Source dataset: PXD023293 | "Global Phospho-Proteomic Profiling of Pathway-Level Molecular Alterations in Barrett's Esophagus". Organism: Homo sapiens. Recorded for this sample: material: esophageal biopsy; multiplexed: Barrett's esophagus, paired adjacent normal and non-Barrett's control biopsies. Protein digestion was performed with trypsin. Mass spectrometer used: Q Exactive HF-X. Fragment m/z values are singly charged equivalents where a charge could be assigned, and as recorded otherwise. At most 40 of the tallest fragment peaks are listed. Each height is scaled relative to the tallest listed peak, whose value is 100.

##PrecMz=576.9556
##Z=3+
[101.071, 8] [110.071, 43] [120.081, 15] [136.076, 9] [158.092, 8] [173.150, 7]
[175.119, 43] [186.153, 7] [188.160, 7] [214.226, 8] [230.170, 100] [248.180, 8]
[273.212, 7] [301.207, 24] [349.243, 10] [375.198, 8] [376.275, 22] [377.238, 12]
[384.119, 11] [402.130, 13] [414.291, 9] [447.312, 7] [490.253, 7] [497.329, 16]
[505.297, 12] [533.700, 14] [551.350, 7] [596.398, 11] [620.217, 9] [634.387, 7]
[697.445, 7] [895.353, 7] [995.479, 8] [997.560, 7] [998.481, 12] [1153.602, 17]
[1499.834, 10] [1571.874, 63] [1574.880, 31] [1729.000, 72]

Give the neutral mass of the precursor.
Neutral mass = 3 × (m/z − 1.00728) = 1727.845 Da.

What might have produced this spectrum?
(+229.16)-APVVTHQC(+57.02)WMDR [0.99]

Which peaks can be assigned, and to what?
* 101.071 = Imm-Q
* 110.071 = Imm-H
* 158.092 = y1-NH3
* 175.119 = y1
* 230.170 = whole tag
* 273.212 = a1
* 301.207 = b1
* 497.329 = b3
* 596.398 = b4
* 697.445 = b5
* 895.353 = y6

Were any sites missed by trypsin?
No site was missed.